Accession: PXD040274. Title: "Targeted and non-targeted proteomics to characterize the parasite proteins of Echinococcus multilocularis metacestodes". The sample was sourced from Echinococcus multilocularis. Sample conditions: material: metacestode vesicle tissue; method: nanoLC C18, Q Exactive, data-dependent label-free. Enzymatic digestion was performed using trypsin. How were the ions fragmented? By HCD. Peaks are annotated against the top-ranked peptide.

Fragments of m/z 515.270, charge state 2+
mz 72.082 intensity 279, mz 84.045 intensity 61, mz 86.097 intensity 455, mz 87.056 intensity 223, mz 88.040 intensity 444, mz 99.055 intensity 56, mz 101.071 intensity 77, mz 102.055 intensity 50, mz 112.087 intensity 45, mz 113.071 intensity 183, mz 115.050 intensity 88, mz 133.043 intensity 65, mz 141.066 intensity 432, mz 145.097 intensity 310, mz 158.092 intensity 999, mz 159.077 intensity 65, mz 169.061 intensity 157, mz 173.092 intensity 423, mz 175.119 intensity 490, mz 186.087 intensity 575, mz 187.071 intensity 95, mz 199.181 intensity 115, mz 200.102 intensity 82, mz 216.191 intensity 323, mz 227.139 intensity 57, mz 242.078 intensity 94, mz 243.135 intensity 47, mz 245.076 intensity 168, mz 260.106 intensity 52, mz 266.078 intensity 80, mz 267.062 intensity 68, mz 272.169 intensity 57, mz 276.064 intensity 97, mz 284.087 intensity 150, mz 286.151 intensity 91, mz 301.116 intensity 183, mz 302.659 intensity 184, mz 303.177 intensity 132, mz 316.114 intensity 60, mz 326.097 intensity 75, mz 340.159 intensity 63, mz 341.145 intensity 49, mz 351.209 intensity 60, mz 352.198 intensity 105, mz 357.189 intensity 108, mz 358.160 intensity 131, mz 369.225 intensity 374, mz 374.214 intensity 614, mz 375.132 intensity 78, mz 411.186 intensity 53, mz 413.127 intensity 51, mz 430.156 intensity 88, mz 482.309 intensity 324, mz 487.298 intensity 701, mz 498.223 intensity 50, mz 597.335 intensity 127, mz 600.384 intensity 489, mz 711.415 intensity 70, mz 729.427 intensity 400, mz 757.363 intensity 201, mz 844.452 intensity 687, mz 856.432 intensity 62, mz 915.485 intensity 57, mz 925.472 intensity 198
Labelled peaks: 175.119 y1, 303.177 y2, 374.214 y3, 487.298 y4, 600.384 y5, 729.427 y6, 844.452 y7, 915.485 y8, 186.087 b2, 301.116 b3, 430.156 b4, 286.151 y2-NH3, 357.189 y3-NH3, 711.415 y6-H2O, 169.061 b2-NH3, 284.087 b3-NH3, 413.127 b4-NH3, 87.056 a1, 158.092 a2, 159.077 internal-AD-CO, 187.071 internal-AD, 200.102 internal-AQ, 243.135 internal-EL, 245.076 internal-DE, 316.114 internal-ADE, 358.160 internal-DEL, 84.045 immonium E-H2O, 86.097 immonium L/I, 88.040 immonium D, 101.071 immonium Q, 102.055 immonium E, 112.087 immonium R-NH3
Matches:
  NADELIAQR (prob. 0.99)
Formula: C42H72N14O16
Cleavages seen: 8 of 8
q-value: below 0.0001
Protein: T-complex protein 1 subunit alpha (EmuJ_000826700, A0A068YEM2)
Species: Echinococcus multilocularis
Precursor neutral mass: 1028.525 Da
Residues the ladder does not order: none
Further peaks fit a co-eluting peptide: TAVC(cam)DIPPR (2+, m/z 514.76): 173.092 b2, 272.169 y2, 369.225 y3, 482.309 y4, 597.335 y5, 757.363 y6, 856.432 y7